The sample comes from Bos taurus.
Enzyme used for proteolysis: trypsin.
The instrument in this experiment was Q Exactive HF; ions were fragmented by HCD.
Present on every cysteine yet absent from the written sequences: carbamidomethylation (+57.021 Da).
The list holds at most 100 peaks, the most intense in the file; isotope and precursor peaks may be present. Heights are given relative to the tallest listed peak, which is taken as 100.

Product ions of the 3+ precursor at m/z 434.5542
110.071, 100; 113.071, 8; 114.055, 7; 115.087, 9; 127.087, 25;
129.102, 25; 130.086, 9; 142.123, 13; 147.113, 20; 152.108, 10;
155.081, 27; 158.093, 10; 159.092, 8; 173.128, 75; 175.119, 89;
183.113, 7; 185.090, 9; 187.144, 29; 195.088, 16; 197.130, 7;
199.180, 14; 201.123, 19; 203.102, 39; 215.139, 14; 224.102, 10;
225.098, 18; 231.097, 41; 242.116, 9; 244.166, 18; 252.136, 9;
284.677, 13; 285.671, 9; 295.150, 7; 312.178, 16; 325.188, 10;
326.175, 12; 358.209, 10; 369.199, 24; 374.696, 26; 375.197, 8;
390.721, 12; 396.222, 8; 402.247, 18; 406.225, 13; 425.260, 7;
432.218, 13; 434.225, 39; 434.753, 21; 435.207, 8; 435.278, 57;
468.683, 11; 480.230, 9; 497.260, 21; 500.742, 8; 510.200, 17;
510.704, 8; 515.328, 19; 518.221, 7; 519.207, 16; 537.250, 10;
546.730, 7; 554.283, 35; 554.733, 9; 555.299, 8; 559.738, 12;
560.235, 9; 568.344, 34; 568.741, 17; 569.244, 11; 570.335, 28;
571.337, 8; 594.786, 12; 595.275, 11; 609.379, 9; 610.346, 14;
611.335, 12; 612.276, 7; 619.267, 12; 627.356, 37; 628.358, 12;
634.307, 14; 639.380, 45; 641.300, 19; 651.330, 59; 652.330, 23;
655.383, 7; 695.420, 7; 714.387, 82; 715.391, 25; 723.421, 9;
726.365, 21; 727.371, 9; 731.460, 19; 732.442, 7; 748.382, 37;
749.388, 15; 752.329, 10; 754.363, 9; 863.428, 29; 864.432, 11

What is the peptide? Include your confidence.
1. LTSHHDWIHR | high, 99%

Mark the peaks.
110.07 is imm(H); 175.12 is y(1); 651.33 is parent++; 187.14 is a(2); 863.43 is y(6); 726.37 is y(5); 312.18 is y(2); 215.14 is b(2); 432.22 is y(6)++; 611.34 is y(4); 594.79 is y(9)++; 864.43 is y(6) iso1; 158.09 is y(1)-NH3; 727.37 is y(5) iso1; 500.74 is y(7)++; 159.09 is imm(W); 197.13 is b(2)-H2O; 295.15 is y(2)-NH3; 425.26 is y(3)

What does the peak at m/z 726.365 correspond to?
m/z 726.365 = y(5); the last 5 residues (DWIHR), charge 1+.

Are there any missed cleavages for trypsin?
No missed sites.

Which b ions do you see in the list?
b2.